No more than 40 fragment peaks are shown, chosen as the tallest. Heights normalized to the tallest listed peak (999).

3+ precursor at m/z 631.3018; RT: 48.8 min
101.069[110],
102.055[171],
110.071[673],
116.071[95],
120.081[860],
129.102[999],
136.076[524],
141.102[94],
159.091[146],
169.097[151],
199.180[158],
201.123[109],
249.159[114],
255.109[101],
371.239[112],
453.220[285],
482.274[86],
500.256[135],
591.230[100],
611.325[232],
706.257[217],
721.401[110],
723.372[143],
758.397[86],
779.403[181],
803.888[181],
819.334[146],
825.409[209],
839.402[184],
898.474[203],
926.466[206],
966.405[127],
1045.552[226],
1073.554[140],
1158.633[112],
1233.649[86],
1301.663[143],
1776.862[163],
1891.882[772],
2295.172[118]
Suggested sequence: DRPNKPAFFIDC[Carbamidomethyl]GFHA
Estimated confidence: fairly high, 90%
Mods: carbamidomethylation on C12; Formula: C86H122N24O23S; Mass error: +0.0 ppm; Source protein: Carboxypeptidase B (Cpb1, B2RS76); Residues: 160-175; Organism: Mus musculus; Precursor neutral mass: 1890.884 Da; Order not fixed by the main ion series: R2-K5, P6-A7, C12-A16
Explained peaks: 591.230 = y5, 706.257 = y6 +D, 819.334 = y7 +I, 966.405 = y8 +F, 1776.862 = y15, 611.325 = b5, 779.403 = b7 +PA, 926.466 = b8 +F, 1073.554 = b9 +F, 1301.663 = b11 +ID, 255.109 = b2-NH3, 1045.552 = a9, 1891.882 = prec, 110.071 = immonium H, 120.081 = immonium F

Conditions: Source species: Mus musculus. Recorded for this sample: extract: 80% acetonitrile supernatant, HLB solid phase extraction, reduced and alkylated peptides. Measurement was carried out with no protease digestion. MS/MS acquired on Q Exactive.